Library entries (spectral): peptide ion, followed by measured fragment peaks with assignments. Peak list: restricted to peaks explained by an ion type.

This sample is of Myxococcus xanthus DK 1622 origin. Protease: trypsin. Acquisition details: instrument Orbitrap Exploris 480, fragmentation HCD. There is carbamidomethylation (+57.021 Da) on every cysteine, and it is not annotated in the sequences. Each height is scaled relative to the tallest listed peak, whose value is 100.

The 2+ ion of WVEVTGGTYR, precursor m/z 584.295
258.16 74 a2
286.16 22 b2
327.66 1 y6^2
338.18 1 y2
387.20 1 a3
415.20 13 b3
496.25 4 y4
514.27 2 b4
553.27 19 y5
575.78 6 parent-NH3^2
637.30 1 y6-NH3
654.32 41 y6
753.39 32 y7
864.42 9 y8-H2O
882.43 100 y8
981.50 21 y9
Est. probability: 0.99

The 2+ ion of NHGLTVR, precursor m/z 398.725
252.11 46 b2
257.16 4 y2-NH3
274.19 5 y2
292.10 5 b3-NH3
341.70 55 y6^2
375.23 11 y3
390.21 64 parent-NH3^2
488.32 11 y4
545.34 100 y5
Est. probability: 0.95

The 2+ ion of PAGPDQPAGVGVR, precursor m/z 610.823
331.21 8 y3
341.14 9 int PDQ
398.17 17 int GPDQ
420.19 5 b5-H2O
438.20 20 b5
487.30 11 y5
489.75 6 y10-NH3^2
498.27 17 y10^2
526.77 20 y11^2
527.28 22 y11^2 13C
558.35 6 y6
562.30 12 y12^2
566.26 13 b6
601.82 12 parent-H2O^2
602.30 13 parent-NH3^2
655.39 100 y7
766.43 12 y8-NH3
783.44 37 y8
898.48 10 y9
995.53 23 y10
1052.55 45 y11
1123.59 18 y12
Est. probability: 0.99